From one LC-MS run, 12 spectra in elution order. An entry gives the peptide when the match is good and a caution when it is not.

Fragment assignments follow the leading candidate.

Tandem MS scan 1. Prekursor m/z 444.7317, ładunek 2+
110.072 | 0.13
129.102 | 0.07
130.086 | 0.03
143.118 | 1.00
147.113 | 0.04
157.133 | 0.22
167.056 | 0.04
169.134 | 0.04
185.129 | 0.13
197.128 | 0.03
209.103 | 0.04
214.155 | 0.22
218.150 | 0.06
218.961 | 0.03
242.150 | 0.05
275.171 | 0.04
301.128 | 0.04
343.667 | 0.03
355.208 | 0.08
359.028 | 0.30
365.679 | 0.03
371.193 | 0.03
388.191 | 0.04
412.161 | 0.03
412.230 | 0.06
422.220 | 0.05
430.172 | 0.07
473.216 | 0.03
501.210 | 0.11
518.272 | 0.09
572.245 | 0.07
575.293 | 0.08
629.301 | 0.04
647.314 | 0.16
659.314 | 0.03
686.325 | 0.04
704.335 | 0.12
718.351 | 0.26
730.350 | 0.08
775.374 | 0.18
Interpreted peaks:
mz,ion
157.13,a2
775.37,y6
185.13,b2
110.07,H immonium
704.34,y5
518.27,y4
355.21,y3
129.10,y1-H2O
218.15,y2
147.11,y1
686.33,y5-H2O
388.19,y6(2+)
343.67,y5-H2O(2+)
130.09,y1-NH3
371.19,b3
Call: LAE[Carbamidomethyl]YHAK
Reliability: 50%
Alternatives: LAEYH[Carbamidomethyl]AK (confidence 15%); [Carbamidomethyl]-LAEYHAK (confidence 5%)
Same sequence; the site is what is uncertain.

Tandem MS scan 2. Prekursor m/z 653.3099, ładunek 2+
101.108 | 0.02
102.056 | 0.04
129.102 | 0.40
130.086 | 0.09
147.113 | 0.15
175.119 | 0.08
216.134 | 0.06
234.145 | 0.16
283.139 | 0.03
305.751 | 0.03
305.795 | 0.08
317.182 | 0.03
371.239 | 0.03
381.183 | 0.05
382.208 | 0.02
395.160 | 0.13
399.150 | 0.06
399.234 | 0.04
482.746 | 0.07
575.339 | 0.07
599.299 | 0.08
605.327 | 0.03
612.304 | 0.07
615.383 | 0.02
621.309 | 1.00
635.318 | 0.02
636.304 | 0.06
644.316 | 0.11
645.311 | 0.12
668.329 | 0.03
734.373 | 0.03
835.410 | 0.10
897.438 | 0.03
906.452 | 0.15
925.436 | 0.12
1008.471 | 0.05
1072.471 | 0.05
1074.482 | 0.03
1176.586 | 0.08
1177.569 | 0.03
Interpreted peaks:
mz,ion
621.31,parent-CH4SO(2+)
129.10,y1-H2O
234.15,y2
147.11,y1
925.44,b8
130.09,y1-NH3
482.75,y8(2+)
399.15,b4
216.13,y2-H2O
381.18,y3
1072.47,b9
1008.47,b9-CH4SO
102.06,a1
317.18,y3-CH4SO
668.33,b6
897.44,a8
101.11,K immonium
Call: ET[Dehydrated]EGLRQEM[Oxidation]SK
Reliability: 40%
Alternatives: E[Dehydrated]TEGLRQEM[Oxidation]SK (confidence 25%); ETE[Dehydrated]GLRQEM[Oxidation]SK (confidence 25%)
Same sequence; the site is what is uncertain.

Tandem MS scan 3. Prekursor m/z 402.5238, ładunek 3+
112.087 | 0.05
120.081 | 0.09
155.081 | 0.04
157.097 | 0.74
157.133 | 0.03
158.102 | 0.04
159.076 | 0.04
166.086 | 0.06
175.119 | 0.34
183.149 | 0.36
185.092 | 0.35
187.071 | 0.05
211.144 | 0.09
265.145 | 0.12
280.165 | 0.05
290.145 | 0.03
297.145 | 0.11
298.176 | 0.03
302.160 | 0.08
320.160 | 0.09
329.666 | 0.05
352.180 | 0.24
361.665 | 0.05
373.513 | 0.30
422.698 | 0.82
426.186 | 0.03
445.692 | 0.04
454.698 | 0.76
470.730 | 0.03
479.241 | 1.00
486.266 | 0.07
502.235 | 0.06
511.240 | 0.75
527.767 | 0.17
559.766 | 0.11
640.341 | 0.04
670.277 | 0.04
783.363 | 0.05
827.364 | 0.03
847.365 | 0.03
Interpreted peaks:
mz,ion
479.24,y8-CH4SO(2+)
422.70,y7-CH4SO(2+)
454.70,y7(2+)
511.24,y8(2+)
157.10,a2
183.15,int. PL-CO
185.09,b2
175.12,y1
373.51,y9(3+)
527.77,y9-CH4SO(2+)
265.15,y4-CH4SO(2+)
297.15,y4(2+)
559.77,y9(2+)
211.14,int. PL
502.24,y8-H2O(2+)
187.07,int. GE
112.09,R-NH3 immonium
280.17,b3-H2O
361.67,y5(2+)
329.67,y5-CH4SO(2+)
158.10,a2 iso1
445.69,y7-H2O(2+)
159.08,int. GE-CO
426.19,y6(2+)
290.15,y2
298.18,b3
Call: SPLGEEM[Oxidation]RDR
Reliability: 99%
Precursor error: -0.9 ppm

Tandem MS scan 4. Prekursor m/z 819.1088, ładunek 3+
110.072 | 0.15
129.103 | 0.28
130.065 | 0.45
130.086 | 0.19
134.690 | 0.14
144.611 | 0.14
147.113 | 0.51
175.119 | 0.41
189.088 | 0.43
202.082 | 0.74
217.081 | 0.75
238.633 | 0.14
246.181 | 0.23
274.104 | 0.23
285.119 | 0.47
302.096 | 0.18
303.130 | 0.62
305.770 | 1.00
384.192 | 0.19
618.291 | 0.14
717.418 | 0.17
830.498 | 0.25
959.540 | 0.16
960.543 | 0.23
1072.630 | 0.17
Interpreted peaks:
mz,ion
202.08,b2
303.13,b3
147.11,y1
285.12,b3-H2O
129.10,y1-H2O
830.50,y8
246.18,y2
384.19,b4-H2O
130.09,y1-NH3
717.42,y7
1072.63,y10
959.54,y9
110.07,H immonium
Call: SNTVASLHTEKNTLELSN[Deamidated]GVIVK
Reliability: 80%

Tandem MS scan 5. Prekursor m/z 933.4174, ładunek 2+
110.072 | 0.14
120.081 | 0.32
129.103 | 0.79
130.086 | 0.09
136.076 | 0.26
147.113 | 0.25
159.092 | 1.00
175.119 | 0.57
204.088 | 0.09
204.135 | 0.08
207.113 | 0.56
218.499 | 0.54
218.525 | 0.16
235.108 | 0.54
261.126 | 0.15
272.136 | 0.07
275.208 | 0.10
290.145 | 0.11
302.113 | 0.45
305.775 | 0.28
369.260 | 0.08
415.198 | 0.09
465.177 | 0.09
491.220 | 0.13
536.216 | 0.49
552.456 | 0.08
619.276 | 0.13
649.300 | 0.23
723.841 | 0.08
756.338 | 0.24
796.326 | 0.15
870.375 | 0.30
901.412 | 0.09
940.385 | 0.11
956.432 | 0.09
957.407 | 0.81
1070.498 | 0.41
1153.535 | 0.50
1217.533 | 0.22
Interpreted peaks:
mz,ion
159.09,W immonium
957.41,y8
175.12,y1
207.11,a2
235.11,b2
1153.54,y10-CH4SO
536.22,b4
302.11,int. WD
1070.50,y9
870.38,y7
136.08,Y immonium
756.34,y6
649.30,b5
1217.53,y10
261.13,int. IM[Oxidation]
796.33,b6
110.07,H immonium
491.22,y4
619.28,y5
940.39,y8-NH3
290.15,y2
415.20,int. WDI
901.41,parent-CH4SO(2+)
465.18,int. YWD
272.14,y2-H2O
Call: AYWDIM[Oxidation]ISNHQNSN[Deamidated]R
Reliability: 95%
Precursor error: +2.1 ppm

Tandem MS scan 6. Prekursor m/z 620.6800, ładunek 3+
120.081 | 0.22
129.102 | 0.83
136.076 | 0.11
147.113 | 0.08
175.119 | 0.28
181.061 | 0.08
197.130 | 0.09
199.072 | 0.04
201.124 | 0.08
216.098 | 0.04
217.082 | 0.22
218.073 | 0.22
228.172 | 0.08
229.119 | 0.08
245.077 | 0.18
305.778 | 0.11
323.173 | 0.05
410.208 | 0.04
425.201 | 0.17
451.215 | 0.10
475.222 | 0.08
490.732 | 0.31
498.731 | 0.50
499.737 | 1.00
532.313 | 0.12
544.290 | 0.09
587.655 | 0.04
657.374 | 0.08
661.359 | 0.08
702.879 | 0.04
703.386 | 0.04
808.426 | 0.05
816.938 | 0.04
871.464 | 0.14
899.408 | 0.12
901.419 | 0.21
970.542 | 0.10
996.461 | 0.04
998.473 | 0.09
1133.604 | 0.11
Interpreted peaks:
mz,ion
175.12,y1
871.46,y8
136.08,Y immonium
1133.60,y10
970.54,y9
544.29,y5
657.37,y6
228.17,b2
808.43,y15-NH3(2+)
816.94,y15(2+)
703.39,y13(2+) iso1
587.66,y16(3+)
702.88,y13(2+)
Call: VKDLATVYVDVLKD[Dehydrated]SGR
Reliability: 65%
Alternatives: VKDLATVYVDVLKDS[Dehydrated]GR (confidence 20%)
Same sequence; the site is what is uncertain.

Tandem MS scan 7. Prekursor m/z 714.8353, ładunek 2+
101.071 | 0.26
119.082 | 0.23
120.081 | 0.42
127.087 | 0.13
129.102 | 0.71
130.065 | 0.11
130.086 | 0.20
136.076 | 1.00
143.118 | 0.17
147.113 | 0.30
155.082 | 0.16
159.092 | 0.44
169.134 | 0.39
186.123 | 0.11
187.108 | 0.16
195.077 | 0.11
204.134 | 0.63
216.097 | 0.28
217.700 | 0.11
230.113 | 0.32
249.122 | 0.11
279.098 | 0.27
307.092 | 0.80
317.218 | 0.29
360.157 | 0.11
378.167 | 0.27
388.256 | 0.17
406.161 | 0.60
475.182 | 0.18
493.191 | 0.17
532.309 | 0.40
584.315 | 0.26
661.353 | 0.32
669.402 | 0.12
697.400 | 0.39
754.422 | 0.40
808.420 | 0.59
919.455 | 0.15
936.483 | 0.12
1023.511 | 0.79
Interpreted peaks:
mz,ion
136.08,Y immonium
307.09,b2
1023.51,y10
129.10,y1-H2O
204.13,y2
406.16,b3
808.42,y8
120.08,F immonium
532.31,y6
661.35,y7
147.11,y1
317.22,y3
216.10,int. SQ
279.10,a2
378.17,a3
101.07,Q immonium
130.09,y1-NH3
475.18,b4-H2O
493.19,b4
388.26,y4
187.11,y2-NH3
919.46,y9-NH3
936.48,y9
186.12,y2-H2O
Call: [Formyl]-DYVSQFEGSALGK
Reliability: 90%
Precursor error: -0.6 ppm

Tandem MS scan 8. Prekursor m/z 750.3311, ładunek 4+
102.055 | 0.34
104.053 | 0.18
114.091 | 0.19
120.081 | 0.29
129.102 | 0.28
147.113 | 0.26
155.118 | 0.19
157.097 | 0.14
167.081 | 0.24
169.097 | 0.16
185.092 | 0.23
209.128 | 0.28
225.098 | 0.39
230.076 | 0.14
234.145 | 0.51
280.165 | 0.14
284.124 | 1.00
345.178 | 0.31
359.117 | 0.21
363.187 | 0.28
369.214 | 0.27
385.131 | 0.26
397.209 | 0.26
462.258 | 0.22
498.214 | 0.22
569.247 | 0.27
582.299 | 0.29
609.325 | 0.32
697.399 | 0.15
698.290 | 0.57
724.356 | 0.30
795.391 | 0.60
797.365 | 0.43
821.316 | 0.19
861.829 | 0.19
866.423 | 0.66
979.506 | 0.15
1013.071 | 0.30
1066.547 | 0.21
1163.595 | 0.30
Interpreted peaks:
mz,ion
284.12,int. PAD
866.42,y8
795.39,y7
698.29,b6
234.15,y2
797.37,b7
225.10,b2
102.06,E immonium
609.33,y5
345.18,y3-H2O
1163.60,y11
724.36,y6
582.30,y11(2+)
120.08,F immonium
363.19,y3
129.10,y1-H2O
569.25,b5
369.21,int. PSLA
397.21,int. PADL
385.13,b3
147.11,y1
167.08,int. PS-H2O
185.09,int. PS
498.21,b4
462.26,y4
1066.55,y10
861.83,b15(2+)
104.05,M immonium
169.10,int. PA
979.51,y9
157.10,int. PS-CO
Call: SHC[Carbamidomethyl]IAEVENDEMPADLPSLAADFVESK with an aluminium ion in place of three protons (+23.958 Da) (unlocalised)
Reliability: 90%

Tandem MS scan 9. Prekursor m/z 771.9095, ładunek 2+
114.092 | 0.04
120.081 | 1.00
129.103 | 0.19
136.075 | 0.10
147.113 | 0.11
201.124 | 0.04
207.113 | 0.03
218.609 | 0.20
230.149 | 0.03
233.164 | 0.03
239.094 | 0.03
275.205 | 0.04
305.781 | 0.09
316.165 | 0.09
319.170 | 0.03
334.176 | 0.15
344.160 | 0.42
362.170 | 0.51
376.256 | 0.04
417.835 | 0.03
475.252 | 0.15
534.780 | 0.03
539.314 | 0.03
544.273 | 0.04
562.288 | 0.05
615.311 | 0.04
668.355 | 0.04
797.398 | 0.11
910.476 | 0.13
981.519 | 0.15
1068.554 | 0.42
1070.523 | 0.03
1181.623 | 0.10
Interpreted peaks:
mz,ion
120.08,F immonium
362.17,b3
1068.55,y9
344.16,b3-H2O
129.10,y1-H2O
475.25,b4
334.18,a3
981.52,y8
910.48,y7
797.40,y6
147.11,y1
1181.62,y10
136.08,Y immonium
562.29,b5
615.31,b6-H2O
201.12,int. LS
544.27,b5-H2O
275.21,y2
668.36,y5
376.26,y3
534.78,y9(2+)
539.31,y4
230.15,int. TK
Call: [Formyl]-VSFLSALEEYTKK
Reliability: 80%
Alternatives: VS[Formyl]FLSALEEYTKK (confidence 10%)
Same sequence; the site is what is uncertain.

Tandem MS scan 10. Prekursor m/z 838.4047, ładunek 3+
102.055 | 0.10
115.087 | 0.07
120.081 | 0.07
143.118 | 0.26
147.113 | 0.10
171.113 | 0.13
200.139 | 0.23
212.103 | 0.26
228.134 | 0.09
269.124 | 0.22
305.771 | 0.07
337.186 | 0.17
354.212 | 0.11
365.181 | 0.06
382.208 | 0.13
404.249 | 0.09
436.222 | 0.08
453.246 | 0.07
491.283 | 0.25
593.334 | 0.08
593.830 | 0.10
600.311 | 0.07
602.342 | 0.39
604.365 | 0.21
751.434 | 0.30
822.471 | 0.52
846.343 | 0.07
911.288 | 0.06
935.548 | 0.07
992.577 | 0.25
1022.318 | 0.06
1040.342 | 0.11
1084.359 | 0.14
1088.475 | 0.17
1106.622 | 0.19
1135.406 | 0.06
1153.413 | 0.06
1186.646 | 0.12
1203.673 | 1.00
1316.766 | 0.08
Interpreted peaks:
mz,ion
1203.67,y12
822.47,y8
602.34,y12(2+)
751.43,y7
212.10,int. PN
143.12,a2
992.58,y10
491.28,y5
269.12,int. PNG
604.37,y6
1106.62,y11
1084.36,b10
382.21,int. LPNG
171.11,b2
1186.65,y12-NH3
102.06,E immonium
147.11,y1
593.83,y12-NH3(2+)
404.25,y4
593.33,y12-H2O(2+)
1316.77,y13
453.25,int. PNGLA
935.55,y9
600.31,int. PNGLAF
120.08,F immonium
Call: GIETGSEDLEILPNGLAFISSGLK, carrying an iron(III) ion in place of three protons (+52.911 Da) at an undetermined site
Reliability: 90%

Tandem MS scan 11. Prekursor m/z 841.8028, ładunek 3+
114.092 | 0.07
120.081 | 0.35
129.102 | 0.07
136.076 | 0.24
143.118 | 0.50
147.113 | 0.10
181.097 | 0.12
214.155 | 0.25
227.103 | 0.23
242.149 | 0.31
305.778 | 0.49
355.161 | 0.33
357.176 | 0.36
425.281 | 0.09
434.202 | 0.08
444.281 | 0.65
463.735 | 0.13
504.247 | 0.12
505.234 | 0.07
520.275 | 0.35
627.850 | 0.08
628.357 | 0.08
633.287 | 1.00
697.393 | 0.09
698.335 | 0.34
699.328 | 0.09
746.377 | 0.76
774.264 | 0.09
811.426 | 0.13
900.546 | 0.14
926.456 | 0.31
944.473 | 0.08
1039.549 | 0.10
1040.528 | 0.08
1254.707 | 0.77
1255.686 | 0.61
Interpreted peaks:
mz,ion
633.29,b5
1254.71,y11
746.38,b6
444.28,y4
143.12,a1
357.18,b3
120.08,F immonium
698.34,int. PEQTIE
355.16,int. PEQ
926.46,b8-H2O
242.15,b2
214.16,a2
227.10,int. PE
900.55,y8
504.25,b4
1039.55,b9-H2O
147.11,y1
628.36,y11(2+) iso1
944.47,b8
627.85,y11(2+)
129.10,y1-H2O
Call: [Carbamidomethyl]-IADFELPTIIVPEQTIEIPSIK
Reliability: 40%

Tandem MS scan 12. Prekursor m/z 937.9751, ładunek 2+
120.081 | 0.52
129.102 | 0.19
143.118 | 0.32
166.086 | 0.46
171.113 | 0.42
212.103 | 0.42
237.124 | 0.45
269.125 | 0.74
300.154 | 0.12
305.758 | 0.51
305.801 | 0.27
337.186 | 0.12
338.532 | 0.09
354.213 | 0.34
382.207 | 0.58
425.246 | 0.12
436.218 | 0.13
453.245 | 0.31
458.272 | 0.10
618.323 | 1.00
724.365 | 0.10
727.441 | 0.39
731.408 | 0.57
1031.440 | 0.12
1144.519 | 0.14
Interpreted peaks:
mz,ion
618.32,y6
269.13,int. PNG
382.21,int. LPNG
731.41,y7
120.08,F immonium
166.09,y1
237.12,y2
212.10,int. PN
171.11,b2
143.12,a2
453.25,int. PNGLA
300.15,b3
Call: GIETGSEDLEILPNGLAF
Reliability: 90%
Precursor error: +2.5 ppm

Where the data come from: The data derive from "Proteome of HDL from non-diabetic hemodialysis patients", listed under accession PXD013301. Sample organism: Homo sapiens. Experimental condition: material: HDL from plasma; clinical group: hemodialysis, non-diabetic. The digesting enzyme was trypsin. Acquisition instrument: Q Exactive.